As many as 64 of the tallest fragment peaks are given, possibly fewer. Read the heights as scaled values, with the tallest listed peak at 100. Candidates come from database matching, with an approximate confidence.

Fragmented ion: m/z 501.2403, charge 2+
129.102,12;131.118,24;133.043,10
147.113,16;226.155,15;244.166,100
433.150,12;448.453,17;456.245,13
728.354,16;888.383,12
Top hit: IC(cam)GNTPDPK
Confidence: confident, 99%
Modified residues: carbamidomethylation on C2
Formula: C41H68N12O15S
Error: +1.3 ppm
Cleavages seen: 5 of 8
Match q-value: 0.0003
Organism: Equus caballus
Stretches of unproven order: G3-T5, P6-D7
Interpreted peaks:
129.102,12 y1-H2O;131.118,24 unknown;133.043,10 C(cam) immonium
147.113,16 y1;226.155,15 y2-H2O;244.166,100 y2
433.150,12 int. C(cam)GNT;448.453,17 unknown;456.245,13 y4
728.354,16 y7;888.383,12 y8

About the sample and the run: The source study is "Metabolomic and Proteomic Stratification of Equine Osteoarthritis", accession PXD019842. Source organism: Equus caballus. The enzyme used for digestion was trypsin. MS instrument: Q Exactive.